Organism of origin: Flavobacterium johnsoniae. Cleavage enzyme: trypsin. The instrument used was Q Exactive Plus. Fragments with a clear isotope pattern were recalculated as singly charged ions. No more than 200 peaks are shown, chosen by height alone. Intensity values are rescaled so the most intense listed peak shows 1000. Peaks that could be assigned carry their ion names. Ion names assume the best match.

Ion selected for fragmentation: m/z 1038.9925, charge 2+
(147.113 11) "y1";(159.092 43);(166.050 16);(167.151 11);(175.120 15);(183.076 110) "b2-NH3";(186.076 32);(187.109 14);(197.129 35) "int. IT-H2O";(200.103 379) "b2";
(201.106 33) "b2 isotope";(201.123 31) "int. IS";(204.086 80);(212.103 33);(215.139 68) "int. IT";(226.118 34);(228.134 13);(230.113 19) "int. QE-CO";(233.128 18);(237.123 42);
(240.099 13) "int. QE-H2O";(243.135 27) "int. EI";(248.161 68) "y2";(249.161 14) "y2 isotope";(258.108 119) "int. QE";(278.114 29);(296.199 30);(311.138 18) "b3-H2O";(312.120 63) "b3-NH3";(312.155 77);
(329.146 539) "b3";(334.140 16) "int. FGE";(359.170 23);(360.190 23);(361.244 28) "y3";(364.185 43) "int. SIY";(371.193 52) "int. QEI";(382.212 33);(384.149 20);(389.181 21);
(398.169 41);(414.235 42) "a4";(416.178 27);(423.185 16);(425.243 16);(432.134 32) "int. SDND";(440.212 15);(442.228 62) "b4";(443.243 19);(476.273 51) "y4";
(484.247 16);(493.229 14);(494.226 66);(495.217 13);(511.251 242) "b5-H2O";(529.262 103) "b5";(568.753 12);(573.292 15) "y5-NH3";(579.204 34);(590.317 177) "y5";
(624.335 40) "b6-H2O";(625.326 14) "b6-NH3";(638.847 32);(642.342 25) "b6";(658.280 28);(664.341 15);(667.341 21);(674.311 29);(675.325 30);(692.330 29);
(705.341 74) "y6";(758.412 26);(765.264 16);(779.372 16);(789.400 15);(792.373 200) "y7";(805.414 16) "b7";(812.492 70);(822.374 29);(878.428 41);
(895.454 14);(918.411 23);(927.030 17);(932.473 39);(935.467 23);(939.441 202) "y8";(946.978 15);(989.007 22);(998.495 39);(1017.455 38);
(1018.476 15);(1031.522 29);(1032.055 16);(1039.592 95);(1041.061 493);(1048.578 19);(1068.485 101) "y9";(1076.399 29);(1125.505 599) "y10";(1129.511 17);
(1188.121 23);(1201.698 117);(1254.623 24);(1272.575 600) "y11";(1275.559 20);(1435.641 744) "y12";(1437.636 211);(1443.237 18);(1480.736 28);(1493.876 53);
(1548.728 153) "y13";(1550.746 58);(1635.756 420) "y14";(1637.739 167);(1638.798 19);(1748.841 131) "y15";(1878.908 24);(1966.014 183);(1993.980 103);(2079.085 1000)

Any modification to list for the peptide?
None to report.

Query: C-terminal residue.
Residue: lysine (K).

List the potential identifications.
AQEISIYFGEFSDNDITK, probability 99%

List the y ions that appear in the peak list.
y1, y2, y3, y4, y5, y6, y7, y8, y9, y10, y11, y12, y13, y14 and y15.